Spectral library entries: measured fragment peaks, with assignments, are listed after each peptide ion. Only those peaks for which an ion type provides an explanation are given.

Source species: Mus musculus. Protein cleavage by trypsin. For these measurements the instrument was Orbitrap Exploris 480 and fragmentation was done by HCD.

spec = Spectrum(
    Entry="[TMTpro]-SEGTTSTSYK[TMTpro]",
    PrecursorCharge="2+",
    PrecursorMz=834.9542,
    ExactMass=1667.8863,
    mz=np.array([305.215,364.252,392.247,451.321,493.296,503.281,521.291,578.312,614.386,651.366,661.351,679.362,701.419,752.416,762.397,780.409,802.467,825.947,839.445,849.430,867.442,889.499,940.495,950.481,968.488,990.548,1027.526,1037.512,1055.524,1091.594,1148.617,1190.591,1200.575,1218.587,1259.646,1277.656]),
    i=np.array([0.479,0.134,0.482,1.000,0.188,0.091,0.481,0.305,0.560,0.201,0.045,0.530,0.794,0.090,0.113,0.457,0.431,0.200,0.108,0.173,0.336,0.529,0.090,0.261,0.336,0.354,0.102,0.354,0.307,0.087,0.306,0.145,0.256,0.223,0.093,0.102]),
    label=["cleaved tag","a1","b1","y1","a2","b2-H2O","b2","b3","y2","a4","b4-H2O","b4","y3","a5","b5-H2O","b5","y4","precursor-H2O²⁺","a6","b6-H2O","b6","y5","a7","b7-H2O","b7","y6","a8","b8-H2O","b8","y7","y8","a9","b9-H2O","b9","y9-H2O","y9"]
)
ID confidence: 0.99

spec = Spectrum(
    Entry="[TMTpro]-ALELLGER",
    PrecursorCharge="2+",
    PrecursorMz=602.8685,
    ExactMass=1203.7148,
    mz=np.array([102.056,112.088,158.093,175.120,294.182,304.162,305.215,344.157,348.257,356.219,361.184,376.252,457.242,474.268,489.337,570.327,587.353,590.386,618.381,731.465,829.480,844.549]),
    i=np.array([0.142,0.144,0.228,1.000,0.066,0.096,0.213,0.155,0.074,0.107,0.096,0.129,0.091,0.083,0.086,0.073,0.424,0.070,0.503,0.301,0.099,0.065]),
    label=["immonium E","immonium R-NH3","y1-NH3","y1","y5²⁺","y2","cleaved tag","y3-NH3","a1","LEL internal","y3","b1","y4-NH3","y4","b2","y5-NH3","y5","a3","b3","b4","y7","b5"]
)
ID confidence: 0.99

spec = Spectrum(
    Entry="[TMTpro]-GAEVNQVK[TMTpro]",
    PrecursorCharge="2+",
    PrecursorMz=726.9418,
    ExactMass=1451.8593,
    mz=np.array([243.109,305.215,342.178,362.236,405.279,433.274,451.321,534.323,550.391,562.318,633.392,661.387,661.422,678.450,718.428,747.437,775.430,792.494,875.495,891.562,903.490,974.561,1002.559]),
    i=np.array([0.040,0.325,0.048,0.214,0.106,0.246,1.000,0.211,0.429,0.695,0.057,0.501,0.092,0.165,0.052,0.117,0.445,0.415,0.157,0.198,0.757,0.062,0.331]),
    label=["NQ internal","cleaved tag","VNQ internal","b1","a2","b2","y1","a3","y2","b3","a4","b4","y3-NH3","y3","precursor-NH3²⁺","a5","b5","y4","a6","y5","b6","a7","b7"]
)
ID confidence: 0.99

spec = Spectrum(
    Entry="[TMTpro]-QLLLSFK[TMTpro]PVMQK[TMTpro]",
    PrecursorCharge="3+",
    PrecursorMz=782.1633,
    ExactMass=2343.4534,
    mz=np.array([197.129,305.215,405.279,433.274,451.321,518.364,546.359,562.353,579.381,631.449,659.444,667.413,669.927,710.422,719.971,772.529,780.498,786.978,809.491,818.032,841.550,843.520,859.561,883.552,900.065,906.544,947.581,988.620,1006.628,1338.847,1438.936,1572.949]),
    i=np.array([0.045,0.363,0.110,0.582,0.347,0.110,0.500,0.068,0.186,0.116,0.577,0.116,0.065,0.336,0.367,0.435,0.094,0.072,0.071,0.055,0.125,0.041,0.214,0.040,0.043,1.000,0.042,0.148,0.064,0.063,0.048,0.066]),
    label=["PV internal","cleaved tag","a1","b1","y1","a2","b2","y2-NH3","y2","a3","b3","SFK[TMTpro] internal","y6²⁺","y3","b7²⁺","b4","LSFK[TMTpro] internal","y8²⁺","y4","b9²⁺","b5-H2O","y9²⁺","b5","b10²⁺","y10²⁺","y5","b11²⁺","b6-H2O","b6","y6","b7","y8"]
)
ID confidence: 0.99

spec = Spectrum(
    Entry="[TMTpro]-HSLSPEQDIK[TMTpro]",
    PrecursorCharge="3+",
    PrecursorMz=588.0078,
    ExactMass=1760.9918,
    mz=np.array([101.072,110.072,157.098,185.093,199.108,201.124,221.641,227.103,244.093,256.152,265.157,305.215,312.694,314.135,321.699,355.162,356.210,365.216,395.244,413.742,414.279,442.274,451.321,470.189,478.264,501.311,508.784,511.297,517.299,529.307,564.406,614.397,624.381,642.392,679.434,701.430,711.414,729.424,789.481,790.466,807.493,918.527,936.536,955.522,1033.590]),
    i=np.array([0.062,0.049,0.056,0.095,0.220,0.057,0.137,0.332,0.053,0.090,0.202,0.113,0.059,0.064,0.061,0.156,0.376,0.175,0.064,0.053,0.096,0.406,1.000,0.247,0.051,0.055,0.044,0.146,0.048,0.481,0.449,0.131,0.148,0.322,0.382,0.113,0.354,0.496,0.038,0.167,0.169,0.043,0.067,0.057,0.066]),
    label=["immonium Q","immonium H","SP-CO internal","SP internal","PE-CO internal","SL internal","b1²⁺","PE internal","QD internal","b2-H2O²⁺","b2²⁺","cleaved tag","b3-H2O²⁺","SPE internal","b3²⁺","PEQ internal","b4-H2O²⁺","b4²⁺","y4-H2O²⁺","b5²⁺","a1","b1","y1","PEQD internal","b6²⁺","a2","y6-NH3²⁺","b2-H2O","y6²⁺","b2","y2","a3","b3-H2O","b3","y3","a4","b4-H2O","b4","y4-H2O","y4-NH3","y4","y5-H2O","y5","b6","y6"]
)
ID confidence: 0.99